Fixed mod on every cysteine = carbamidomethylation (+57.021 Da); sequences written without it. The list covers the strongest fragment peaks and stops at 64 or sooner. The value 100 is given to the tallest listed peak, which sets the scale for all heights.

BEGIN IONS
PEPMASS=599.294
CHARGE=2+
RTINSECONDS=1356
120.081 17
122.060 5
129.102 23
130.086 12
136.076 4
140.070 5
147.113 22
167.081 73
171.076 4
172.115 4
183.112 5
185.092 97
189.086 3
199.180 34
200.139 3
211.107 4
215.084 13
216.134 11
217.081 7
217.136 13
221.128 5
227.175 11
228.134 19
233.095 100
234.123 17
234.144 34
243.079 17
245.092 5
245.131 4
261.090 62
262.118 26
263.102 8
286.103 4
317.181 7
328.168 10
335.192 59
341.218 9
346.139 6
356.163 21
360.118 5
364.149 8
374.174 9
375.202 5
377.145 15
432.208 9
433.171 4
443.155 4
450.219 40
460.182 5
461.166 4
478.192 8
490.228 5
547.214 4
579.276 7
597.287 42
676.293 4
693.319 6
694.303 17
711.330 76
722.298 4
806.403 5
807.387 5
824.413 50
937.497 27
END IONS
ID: EMLLNFDTSK
Confidence: 0.99
Formula: C52H84N12O18S
Source protein: Uncharacterized protein (KsCSTR_42190, Q1PXG4)
Location: 49-58
Species: Kuenenia stuttgartiensis
Observed mass: 1196.573 Da
Stretches of unproven order: E1-M2
Annotated peaks:
immonium F	120.081
y1-H2O	129.102
y1-NH3	130.086
y1	147.113
internal TS-H2O	171.076
internal TS	189.086
internal LL-CO	199.180
internal LN-CO	200.139
y2-H2O	216.134
internal DT	217.081
internal ML-CO	217.136
internal LL	227.175
internal LN	228.134
a2	233.095
internal NF-CO	234.123
y2	234.144
b2-H2O	243.079
internal ML	245.131
b2	261.090
internal NF	262.118
internal FD	263.102
y3-H2O	317.181
y3	335.192
internal LLN	341.218
internal FDT-H2O	346.139
internal FDT	364.149
b3	374.174
internal LNF	375.202
internal NFD	377.145
y4-H2O	432.208
y4	450.219
internal NFDT	478.192
internal LNFD	490.228
y5-H2O	579.276
y5	597.287
y6-H2O	693.319
y6-NH3	694.303
y6	711.330
y7-H2O	806.403
y7-NH3	807.387
y7	824.413
y8	937.497

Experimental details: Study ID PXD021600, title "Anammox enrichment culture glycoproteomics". Species listed for the study: Candidatus Kuenenia stuttgartensis and Candidatus Brocadia sapporoensis. Conditions of this sample: material: enrichment culture biomass. Peptides were generated by digestion with trypsin. For these measurements the instrument was Q Exactive and fragmentation was done by HCD.